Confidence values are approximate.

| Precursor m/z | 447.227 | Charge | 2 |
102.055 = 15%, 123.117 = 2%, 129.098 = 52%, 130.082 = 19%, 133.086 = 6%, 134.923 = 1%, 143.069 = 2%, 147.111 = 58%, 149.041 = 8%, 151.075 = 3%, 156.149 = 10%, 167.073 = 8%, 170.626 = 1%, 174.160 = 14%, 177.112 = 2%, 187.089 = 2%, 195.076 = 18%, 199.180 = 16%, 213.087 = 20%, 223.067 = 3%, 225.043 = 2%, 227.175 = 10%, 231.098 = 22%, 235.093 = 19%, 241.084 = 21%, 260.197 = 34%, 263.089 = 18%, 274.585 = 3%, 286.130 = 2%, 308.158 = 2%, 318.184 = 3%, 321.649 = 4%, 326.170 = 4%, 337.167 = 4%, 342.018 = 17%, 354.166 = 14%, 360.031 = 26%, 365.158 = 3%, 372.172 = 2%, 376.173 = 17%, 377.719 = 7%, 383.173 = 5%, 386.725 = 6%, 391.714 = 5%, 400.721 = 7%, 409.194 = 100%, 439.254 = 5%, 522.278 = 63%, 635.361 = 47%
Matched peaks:
409.194	y3
522.278	y4
147.111	y1
635.361	y5
260.197	y2
231.098	a2
241.084	b2-18
235.093	int(LC[+45.9877]-28)
263.089	int(LC[+45.9877])
376.173	int(LLC[+45.9877])
199.180	int(LL-28)
102.055	a1
354.166	b3-18
227.175	int(LL)
318.184	y5^2
372.172	b3
Shortlist:
1. EELLC[+45.9877]LK (toss-up)
2. EELIC[+45.9877]LK (toss-up)

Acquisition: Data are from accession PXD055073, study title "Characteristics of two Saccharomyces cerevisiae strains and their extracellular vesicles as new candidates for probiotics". Source species: Saccharomyces cerevisiae. The study compares the probiotic properties of two Saccharomyces cerevisiae strains with a commercial probiotic yeast (S. boulardii) and characterises their extracellular vesicles. The vesicles were isolated by multistep filtration and their protein cargo was profiled by LC-MS/MS to find extracellular vesicle marker proteins. Dried EV pellets were lysed in SDS/TCEP, alkylated with MMTS, processed by SP3 and digested with trypsin. Peptides ran on an Evosep One with an 88-min C18 gradient and an Orbitrap Exploris 480, positive-mode DDA with HCD. The sample: material: extracellular vesicles. enzyme=trypsin.